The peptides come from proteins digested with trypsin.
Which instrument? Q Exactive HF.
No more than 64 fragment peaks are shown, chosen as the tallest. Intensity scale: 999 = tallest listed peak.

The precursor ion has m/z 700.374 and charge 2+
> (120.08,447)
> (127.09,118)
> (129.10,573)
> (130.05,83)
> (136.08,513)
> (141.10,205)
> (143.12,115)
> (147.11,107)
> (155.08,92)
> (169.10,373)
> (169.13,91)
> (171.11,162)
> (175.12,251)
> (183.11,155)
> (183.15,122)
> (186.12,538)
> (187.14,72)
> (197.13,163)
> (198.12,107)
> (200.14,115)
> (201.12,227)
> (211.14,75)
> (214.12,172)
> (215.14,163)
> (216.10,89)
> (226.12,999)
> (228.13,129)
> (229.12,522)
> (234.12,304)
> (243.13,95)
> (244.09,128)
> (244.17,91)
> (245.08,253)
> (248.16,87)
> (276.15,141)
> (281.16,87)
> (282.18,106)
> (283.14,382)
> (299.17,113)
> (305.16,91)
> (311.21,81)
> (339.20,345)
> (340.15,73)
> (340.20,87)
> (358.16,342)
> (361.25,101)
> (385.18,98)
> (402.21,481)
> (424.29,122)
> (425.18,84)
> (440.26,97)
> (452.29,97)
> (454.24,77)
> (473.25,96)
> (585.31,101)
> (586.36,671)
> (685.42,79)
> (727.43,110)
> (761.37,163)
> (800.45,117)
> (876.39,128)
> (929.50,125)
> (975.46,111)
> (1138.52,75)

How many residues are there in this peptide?
12 residues.

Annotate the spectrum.
147.11 y1 +K, 248.16 y2 +T, 361.25 y3 +L, 586.36 y5 +PQ, 685.42 y6 +V, 800.45 y7 +D, 929.50 y8 +E, 229.12 b2 +ID, 358.16 b3 +E, 129.10 y1-18, 340.15 b3-18, 201.12 a2

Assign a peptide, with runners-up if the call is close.
IDELEDVPQLTK
Confidence: strong, 90%
Another precursor seems to contribute: NFYVDGNNGPFR (2+, m/z 700.32): 175.12 y1, 425.18 b3, 761.37 y7, 876.39 y8, 975.46 y9, 1138.52 y10